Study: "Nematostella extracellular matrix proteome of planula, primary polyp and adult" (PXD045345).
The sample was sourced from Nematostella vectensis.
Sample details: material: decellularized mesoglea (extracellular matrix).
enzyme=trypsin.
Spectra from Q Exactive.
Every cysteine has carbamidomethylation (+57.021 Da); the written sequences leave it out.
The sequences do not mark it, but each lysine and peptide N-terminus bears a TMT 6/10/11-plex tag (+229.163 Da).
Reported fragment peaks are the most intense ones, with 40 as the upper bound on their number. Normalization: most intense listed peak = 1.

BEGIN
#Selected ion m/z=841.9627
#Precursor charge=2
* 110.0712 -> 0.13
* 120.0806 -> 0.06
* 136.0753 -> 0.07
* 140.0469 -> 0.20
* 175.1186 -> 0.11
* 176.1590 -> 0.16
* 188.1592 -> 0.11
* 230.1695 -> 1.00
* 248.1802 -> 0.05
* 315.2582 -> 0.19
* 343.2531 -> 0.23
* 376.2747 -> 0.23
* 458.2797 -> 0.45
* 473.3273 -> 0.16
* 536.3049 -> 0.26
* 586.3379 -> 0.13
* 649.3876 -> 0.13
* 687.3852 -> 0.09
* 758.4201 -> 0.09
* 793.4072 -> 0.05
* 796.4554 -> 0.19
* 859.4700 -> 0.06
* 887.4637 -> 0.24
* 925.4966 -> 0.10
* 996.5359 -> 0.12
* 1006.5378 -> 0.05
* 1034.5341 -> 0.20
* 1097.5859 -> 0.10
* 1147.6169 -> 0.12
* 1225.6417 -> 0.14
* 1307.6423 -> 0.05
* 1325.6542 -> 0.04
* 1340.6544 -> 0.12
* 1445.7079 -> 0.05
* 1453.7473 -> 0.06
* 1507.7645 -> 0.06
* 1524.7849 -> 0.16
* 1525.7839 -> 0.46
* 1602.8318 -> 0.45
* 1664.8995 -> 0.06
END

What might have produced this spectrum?
LDQTAEFICK - 0.99

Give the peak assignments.
imm F (120.08), whole tag (230.17), a1 (315.26), b1 (343.25), y1 (376.27), b2 (458.28), y2 (536.30), b3 (586.34), y3 (649.39), b4 (687.39), b5 (758.42), y4 (796.46), a6 (859.47), b6 (887.46), y5 (925.50), y6 (996.54), a7 (1006.54), b7 (1034.53), y7 (1097.59), b8 (1147.62), y8 (1225.64), b9 (1307.64)